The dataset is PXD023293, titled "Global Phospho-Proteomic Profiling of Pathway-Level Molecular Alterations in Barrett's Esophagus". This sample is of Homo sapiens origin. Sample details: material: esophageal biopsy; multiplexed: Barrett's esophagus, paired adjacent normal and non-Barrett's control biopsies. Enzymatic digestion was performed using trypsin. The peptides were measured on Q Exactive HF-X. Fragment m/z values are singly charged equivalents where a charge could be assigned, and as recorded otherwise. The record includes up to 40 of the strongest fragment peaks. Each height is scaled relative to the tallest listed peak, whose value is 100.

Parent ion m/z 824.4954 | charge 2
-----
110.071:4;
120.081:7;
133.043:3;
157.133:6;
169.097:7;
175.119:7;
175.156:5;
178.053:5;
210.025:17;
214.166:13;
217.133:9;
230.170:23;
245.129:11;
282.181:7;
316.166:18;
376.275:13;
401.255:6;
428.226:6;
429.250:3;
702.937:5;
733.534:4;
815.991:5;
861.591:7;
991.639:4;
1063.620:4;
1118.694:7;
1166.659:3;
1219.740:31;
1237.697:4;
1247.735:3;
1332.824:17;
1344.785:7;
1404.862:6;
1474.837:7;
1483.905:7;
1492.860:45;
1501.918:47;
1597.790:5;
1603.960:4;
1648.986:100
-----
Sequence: FPALTQEQK[+229.1629]K[+229.1629] - confident
Mods: a TMT 6/10/11-plex tag on K9 and a TMT 6/10/11-plex tag on K10; Elemental formula: C70[13C]8H128N16[15N]2O20; Monoisotopic mass: 1646.9761 Da; Precursor mass error: +0.1 ppm; Explained intensity: 33%; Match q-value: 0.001; Protein match: Fructose-bisphosphate aldolase B (ALDOB, P05062); Species: Homo sapiens; Order taken from the database: F1-P2, Q6-E7
Ions assigned:
120.08 F immonium
217.13 a2
230.17 cleaved tag
245.13 b2
282.18 int. PAL
316.17 b3
376.28 y1
401.26 a4
429.25 b4
733.53 y2
861.59 y3
1118.69 y5
1219.74 y6
1332.82 y7